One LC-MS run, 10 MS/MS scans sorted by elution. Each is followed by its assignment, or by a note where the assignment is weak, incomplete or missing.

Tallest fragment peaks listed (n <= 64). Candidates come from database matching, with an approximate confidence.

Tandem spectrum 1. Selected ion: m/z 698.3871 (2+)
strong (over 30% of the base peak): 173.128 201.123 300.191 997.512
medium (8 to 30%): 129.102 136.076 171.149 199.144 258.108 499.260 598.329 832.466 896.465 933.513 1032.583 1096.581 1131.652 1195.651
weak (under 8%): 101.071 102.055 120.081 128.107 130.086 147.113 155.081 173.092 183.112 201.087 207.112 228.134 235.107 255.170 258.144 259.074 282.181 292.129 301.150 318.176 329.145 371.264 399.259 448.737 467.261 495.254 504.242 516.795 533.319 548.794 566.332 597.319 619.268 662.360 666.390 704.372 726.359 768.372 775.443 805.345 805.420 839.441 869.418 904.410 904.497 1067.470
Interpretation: TVVVTGVE[Methyl]M[Oxidation]FRK
Reliability: possible, 40%
Alternative assignments: something unlisted, possible, 60%
Observed mass: 1394.760 Da
Assignments: y1 (147.113), y4 (597.319), y6 (839.441), y7 (896.465), y7^2 (448.737), y8 (997.512), y8^2 (499.260), y9 (1096.581), y9^2 (548.794), y10 (1195.651), y10^2 (598.329), b2 (201.123), b3 (300.191), b4 (399.259), y1-H2O (129.102), y1-NH3 (130.086), y4-CH4SO (533.319), y6-CH4SO (775.443), y7-CH4SO (832.466), y8-CH4SO (933.513), y8-CH4SO^2 (467.261), y9-CH4SO (1032.583), y9-CH4SO^2 (516.795), y10-CH4SO (1131.652), y10-CH4SO^2 (566.332), b2-H2O (183.112), b3-H2O (282.181), a2 (173.128), a4 (371.264), precursor-CH4SO^2 (666.390), internal VV-CO (171.149), internal VV (199.144), internal VTG (258.144), immonium F (120.081)

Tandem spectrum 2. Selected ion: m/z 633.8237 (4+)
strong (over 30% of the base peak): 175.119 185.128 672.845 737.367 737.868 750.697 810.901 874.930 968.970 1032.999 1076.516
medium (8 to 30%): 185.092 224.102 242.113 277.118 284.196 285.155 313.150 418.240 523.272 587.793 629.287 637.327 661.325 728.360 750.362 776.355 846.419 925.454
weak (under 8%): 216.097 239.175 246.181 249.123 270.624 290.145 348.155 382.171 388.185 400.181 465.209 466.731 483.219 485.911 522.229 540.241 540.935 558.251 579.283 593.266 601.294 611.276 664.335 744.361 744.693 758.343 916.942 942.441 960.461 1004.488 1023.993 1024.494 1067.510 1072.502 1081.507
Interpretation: ALVPSGASTGAFEAVELRDGDK[Carbamidomethyl]ER
Reliability: likely, 65%
Alternative assignments: something unlisted, unlikely, 35%
Observed mass: 2531.266 Da
Assignments: y1 (175.119), y5 (661.325), y6 (776.355), y7^2 (466.731), y8^2 (523.272), y9^2 (587.793), y10^2 (637.327), y11^2 (672.845), y12^2 (737.367), y13^2 (810.901), y13^3 (540.935), y14^2 (846.419), y15^2 (874.930), y16^2 (925.454), y17^2 (968.970), y18^2 (1004.488), y19^2 (1032.999), y20^2 (1076.516), y21^3 (750.362), b2 (185.128), b3 (284.196), y6-H2O (758.343), y9-NH3^2 (579.283), y11-NH3^2 (664.335), y12-H2O^2 (728.360), y16-NH3^2 (916.942), y17-NH3^2 (960.461), y19-H2O^2 (1023.993), y19-NH3^2 (1024.494), y20-H2O^2 (1067.510), internal PS (185.092), internal SGA (216.097), internal PSG-H2O (224.102), internal PSG (242.113), internal FE-CO (249.123), internal FE (277.118), internal PSGA (313.150), internal AFE (348.155), internal PSGAS (400.181), y12^2 13C (737.868), y21^3 13C (750.697)

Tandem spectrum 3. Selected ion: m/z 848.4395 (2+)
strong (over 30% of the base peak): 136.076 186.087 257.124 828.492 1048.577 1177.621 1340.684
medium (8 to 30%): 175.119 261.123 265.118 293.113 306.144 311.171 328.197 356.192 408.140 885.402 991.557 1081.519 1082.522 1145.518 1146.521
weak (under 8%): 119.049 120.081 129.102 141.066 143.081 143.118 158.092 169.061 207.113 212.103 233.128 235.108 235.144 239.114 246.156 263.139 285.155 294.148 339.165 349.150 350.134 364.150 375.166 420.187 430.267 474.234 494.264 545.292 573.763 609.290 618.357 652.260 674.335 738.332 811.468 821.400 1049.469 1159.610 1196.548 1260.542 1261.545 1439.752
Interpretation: ANAVYEGYPLSTALAR
Reliability: confident, 99%
Cleavages seen: 10 of 15 | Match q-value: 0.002 | Protein: Argininosuccinate synthase (argG, O27322) | Observed mass: 1694.864 Da
Assignments: y1 (175.119), y2 (246.156), y6 (618.357), y8 (828.492), y9 (991.557), y10 (1048.577), y11 (1177.621), y12 (1340.684), y13 (1439.752), b2 (186.087), b3 (257.124), b4 (356.192), y8-NH3 (811.468), y11-H2O (1159.610), b2-NH3 (169.061), b3-H2O (239.114), b4-NH3 (339.165), a2 (158.092), a4 (328.197), internal YP-CO (233.128), internal VY-CO (235.144), internal YP (261.123), internal VY (263.139), internal YE-CO (265.118), internal NAV (285.155), internal YE (293.113), internal YEG (350.134), immonium Y (136.076)

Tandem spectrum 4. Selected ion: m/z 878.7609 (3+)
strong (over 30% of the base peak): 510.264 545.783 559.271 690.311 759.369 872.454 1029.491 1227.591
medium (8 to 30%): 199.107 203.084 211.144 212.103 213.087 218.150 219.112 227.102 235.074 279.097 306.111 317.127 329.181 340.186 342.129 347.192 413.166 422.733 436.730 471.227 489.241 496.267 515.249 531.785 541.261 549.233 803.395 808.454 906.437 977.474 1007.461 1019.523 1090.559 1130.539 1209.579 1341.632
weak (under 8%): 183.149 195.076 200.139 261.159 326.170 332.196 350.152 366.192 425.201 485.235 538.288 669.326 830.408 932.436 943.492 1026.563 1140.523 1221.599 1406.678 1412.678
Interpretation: SM[Oxidation]AKDPIIFAMANPTPEIMPDEAK isolated at M+1
Reliability: confident, 99%
Cleavages seen: 18 of 23 | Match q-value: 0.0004 | Protein: Malic protein NAD-binding protein (Cthe_0344, A3DCA3) | Observed mass: 2633.261 Da (M+1 peak)
Assignments: y2 (218.150), y3 (347.192), y5 (559.271), y6 (690.311), y7 (803.395), y8 (932.436), y9 (1029.491), y9^2 (515.249), y10 (1130.539), y11 (1227.591), y12 (1341.632), y13 (1412.678), b2 (235.074), b3 (306.111), b5 (549.233), b7 (759.369), b8 (872.454), b8^2 (436.730), b9 (1019.523), b9^2 (510.264), b10 (1090.559), b10^2 (545.783), b11 (1221.599), b13 (1406.678), y2-H2O (200.139), y3-H2O (329.181), y5-H2O (541.261), y11-H2O (1209.579), b5-CH4SO (485.235), b8-CH4SO (808.454), b10-CH4SO (1026.563), internal PI-CO (183.149), internal PT (199.107), internal AM (203.084), internal PI (211.144), internal NP (212.103), internal DP (213.087), internal FA (219.112), internal PE (227.102), internal IF (261.159), internal MAN (317.127), internal DPI (326.170), internal IFA (332.196), internal PEI (340.186), internal PDE (342.129), internal FAM (350.152), internal PDEA (413.166), internal PTPE (425.201), internal PEIM (471.227), internal PTPEI (538.288), internal PTPEIM (669.326)

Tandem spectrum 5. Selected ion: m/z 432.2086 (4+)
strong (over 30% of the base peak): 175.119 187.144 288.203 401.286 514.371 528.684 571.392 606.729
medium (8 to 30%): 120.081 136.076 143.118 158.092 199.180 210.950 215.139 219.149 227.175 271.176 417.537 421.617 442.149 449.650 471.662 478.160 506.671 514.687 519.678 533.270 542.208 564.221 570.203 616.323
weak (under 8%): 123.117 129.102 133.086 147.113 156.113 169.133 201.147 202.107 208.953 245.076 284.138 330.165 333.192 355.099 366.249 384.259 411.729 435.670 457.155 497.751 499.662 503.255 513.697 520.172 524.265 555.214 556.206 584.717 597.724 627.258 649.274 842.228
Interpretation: TLDEAMAGDNVGLLLR with a calcium ion in place of two protons (+37.947 Da) (unlocalised)
Reliability: probable, 90%
Protein: Elongation factor Tu (tuf, B5Y989) | Observed mass: 1724.805 Da
Assignments: y1 (175.119), y2 (288.203), y3 (401.286), y3^2 (201.147), y4 (514.371), y5 (571.392), y9^2 (497.751), y10^2 (533.270), b2 (215.139), b3 (330.165), y1-NH3 (158.092), y2-NH3 (271.176), y3-NH3 (384.259), y10-H2O^2 (524.265), a2 (187.144), internal LL-CO (199.180), internal LL (227.175), internal DE (245.076)

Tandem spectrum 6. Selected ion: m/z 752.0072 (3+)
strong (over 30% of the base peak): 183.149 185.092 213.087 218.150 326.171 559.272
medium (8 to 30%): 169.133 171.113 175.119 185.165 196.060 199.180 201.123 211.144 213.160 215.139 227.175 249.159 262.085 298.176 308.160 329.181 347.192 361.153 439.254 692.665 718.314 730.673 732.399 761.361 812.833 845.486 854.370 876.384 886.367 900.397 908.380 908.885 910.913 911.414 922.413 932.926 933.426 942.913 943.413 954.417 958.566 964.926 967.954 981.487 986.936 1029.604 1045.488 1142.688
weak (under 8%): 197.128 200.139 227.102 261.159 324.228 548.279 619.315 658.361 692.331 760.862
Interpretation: DPIIFAMANPTPEIM[Oxidation]PDEAK and a calcium ion in place of two protons (+37.947 Da), position not fixed by the fragments
Reliability: unlikely, 35%
Alternative assignments: DPIIFAM[Oxidation]ANPTPEIMPDEAK and a calcium ion in place of two protons (+37.947 Da), position not fixed by the fragments, unlikely, 5%; something unlisted, possible, 60%
These differ only in where the modification sits.
Observed mass: 2253.000 Da
Assignments (first sequence): y2 (218.150), y3 (347.192), y5 (559.272), y16^2 (908.380), y17^2 (964.926), b2 (213.087), b3 (326.171), b4 (439.254), y2-H2O (200.139), y2-NH3 (201.123), y3-H2O (329.181), y16-CH4SO^2 (876.384), y17-CH4SO^2 (932.926), b3-H2O (308.160), a2 (185.092), a3 (298.176), precursor-CH4SO^3 (730.673), internal PII (324.228), y16^2 13C (908.885), y17-CH4SO^2 13C (933.426)

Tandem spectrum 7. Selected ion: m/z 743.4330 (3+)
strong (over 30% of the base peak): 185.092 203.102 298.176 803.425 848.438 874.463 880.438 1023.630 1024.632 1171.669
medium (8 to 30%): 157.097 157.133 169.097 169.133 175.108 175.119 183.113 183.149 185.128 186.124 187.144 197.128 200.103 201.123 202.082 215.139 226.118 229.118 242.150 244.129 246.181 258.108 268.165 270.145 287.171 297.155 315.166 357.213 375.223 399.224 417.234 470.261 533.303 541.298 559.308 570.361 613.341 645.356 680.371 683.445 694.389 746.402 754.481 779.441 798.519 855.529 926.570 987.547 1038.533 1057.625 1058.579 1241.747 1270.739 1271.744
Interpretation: TTLTAAITK[Carbamidomethyl]VLALAGTGNVEVK
Reliability: likely, 70%
Alternative assignments: something unlisted, unlikely, 30%
Observed mass: 2227.277 Da
Assignments: y2 (246.181), y3 (375.223), y6 (645.356), y7 (746.402), y8 (803.425), y9 (874.463), y10 (987.547), y11 (1058.579), y12 (1171.669), y13 (1270.739), b2 (203.102), b4 (417.234), b6 (559.308), b10 (1057.625), b12 (1241.747), y3-H2O (357.213), b2-H2O (185.092), b3-H2O (298.176), b4-H2O (399.224), b5-H2O (470.261), b6-H2O (541.298), a2 (175.108), internal AI-CO (157.133), internal AI (185.128), internal TL-CO (187.144), internal TL-H2O (197.128), internal VE-CO (201.123), internal TL (215.139), internal TAA-H2O (226.118), internal VE (229.118), internal LAG (242.150), internal TAA (244.129), internal TK[Carbamidomethyl] (287.171), y13 13C (1271.744)

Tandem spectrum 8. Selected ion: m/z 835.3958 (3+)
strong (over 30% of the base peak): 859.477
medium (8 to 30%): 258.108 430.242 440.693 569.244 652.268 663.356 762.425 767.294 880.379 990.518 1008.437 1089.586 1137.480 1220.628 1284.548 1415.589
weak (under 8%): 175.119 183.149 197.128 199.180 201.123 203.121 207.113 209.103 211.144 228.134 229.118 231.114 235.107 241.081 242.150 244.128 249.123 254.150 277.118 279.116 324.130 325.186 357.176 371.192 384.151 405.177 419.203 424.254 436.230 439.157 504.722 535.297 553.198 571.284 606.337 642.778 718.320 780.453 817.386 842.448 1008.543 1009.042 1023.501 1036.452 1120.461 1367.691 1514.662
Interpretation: HADN[Deamidated]NVDIQEFMVMPVGAVNFR
Reliability: probable, 90%
Alternative assignments: HADNN[Deamidated]VDIQEFMVMPVGAVNFR, unlikely, 5%
These differ only in where the modification sits.
Cleavages seen: 19 of 21 | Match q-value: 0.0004 | Protein: Enolase (eno, A0A1H3A0H0) | Observed mass: 2503.166 Da
Assignments (first sequence): y1 (175.119), y3 (436.230), y4 (535.297), y5 (606.337), y6 (663.356), y7 (762.425), y8 (859.477), y8^2 (430.242), y9 (990.518), y10 (1089.586), y11 (1220.628), y12 (1367.691), b2 (209.103), b3 (324.130), b4 (439.157), b5 (553.198), b6 (652.268), b7 (767.294), b7^2 (384.151), b8 (880.379), b8^2 (440.693), b9 (1008.437), b9^2 (504.722), b10 (1137.480), b10^2 (569.244), b11 (1284.548), b11^2 (642.778), b12 (1415.589), b13 (1514.662), y3-NH3 (419.203), y8-NH3 (842.448), b10-NH3 (1120.461), internal PV (197.128), internal DI-CO (201.123), internal MV-CO (203.121), internal VGA (228.134), internal DI (229.118), internal MV (231.114), internal IQ (242.150), internal EF-CO (249.123), internal PVG (254.150), internal QE (258.108), internal EF (277.118), internal FM (279.116), internal PVGA (325.186), internal DIQ (357.176), internal IQE (371.192), internal QEF (405.177), internal PVGAV (424.254)

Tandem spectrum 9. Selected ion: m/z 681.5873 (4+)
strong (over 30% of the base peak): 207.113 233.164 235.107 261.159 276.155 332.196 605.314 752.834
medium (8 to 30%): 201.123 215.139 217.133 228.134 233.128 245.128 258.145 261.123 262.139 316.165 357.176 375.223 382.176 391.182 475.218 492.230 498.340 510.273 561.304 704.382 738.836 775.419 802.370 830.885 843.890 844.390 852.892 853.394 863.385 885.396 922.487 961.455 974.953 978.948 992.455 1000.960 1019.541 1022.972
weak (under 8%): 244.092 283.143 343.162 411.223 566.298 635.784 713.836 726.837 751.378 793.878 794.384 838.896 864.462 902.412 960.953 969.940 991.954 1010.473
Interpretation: AYFIAIPTSAGTGSEVTPFAVITDEK and a potassium ion in place of a proton (+37.956 Da), position not fixed by the fragments
Reliability: possible, 40%
Alternative assignments: something unlisted, possible, 60%
Observed mass: 2722.320 Da
Assignments: y2 (276.155), y3 (391.182), y4 (492.230), y5 (605.314), y6 (704.382), y7 (775.419), y8 (922.487), y9 (1019.541), y9^2 (510.273), y20^2 (1022.972), b2 (235.107), b3 (382.176), b5 (566.298), y2-H2O (258.145), a2 (207.113), internal PFA (316.165), internal FIA (332.196), internal PTSA (357.176)

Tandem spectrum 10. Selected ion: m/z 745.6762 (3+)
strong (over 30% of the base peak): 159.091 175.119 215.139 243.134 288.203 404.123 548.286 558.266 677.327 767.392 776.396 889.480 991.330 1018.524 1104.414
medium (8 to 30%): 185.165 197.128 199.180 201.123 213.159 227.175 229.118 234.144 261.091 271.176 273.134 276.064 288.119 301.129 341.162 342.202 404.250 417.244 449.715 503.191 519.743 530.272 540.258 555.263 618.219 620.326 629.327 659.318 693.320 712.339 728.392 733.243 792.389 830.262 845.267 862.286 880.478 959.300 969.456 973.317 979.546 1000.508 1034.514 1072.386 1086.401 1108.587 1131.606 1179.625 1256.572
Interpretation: C[Carbamidomethyl]DQVDDEELIELVEME[Methyl]VR
Reliability: possible, 60%
Alternative assignments: C[Carbamidomethyl]DQVDDEELIELVEMEVR[Methyl], unlikely, 15%; something unlisted, unlikely, 25%
These differ only in where the modification sits.
Observed mass: 2234.007 Da
Assignments (first sequence): y1 (175.119), y3 (417.244), y4 (548.286), y5 (677.327), y6 (776.396), y7 (889.480), y8 (1018.524), y9 (1131.606), b2 (276.064), b3 (404.123), b4 (503.191), b5 (618.219), b6 (733.243), b7 (862.286), b8 (991.330), b9 (1104.414), y4-H2O (530.272), y5-H2O (659.318), y8-H2O (1000.508), b7-NH3 (845.267), b8-H2O (973.317), b9-H2O (1086.401), internal LV-CO (185.165), internal LI-CO (199.180), internal VE-CO (201.123), internal LV (213.159), internal EL-CO (215.139), internal LI (227.175), internal VE (229.118), internal EL (243.134), internal EM (261.091), internal ELV (342.202)

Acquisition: Sample conditions: organism: SEM1b microbial consortium (Ruminiclostridium thermocellum, Coprothermobacter proteolyticus, Methanothermobacter thermautotrophicus and others); material: cells from culture; medium: spruce cellulose medium; time: 13 h. The digestion used trypsin. Spectra from Q Exactive, fragmentation method HCD.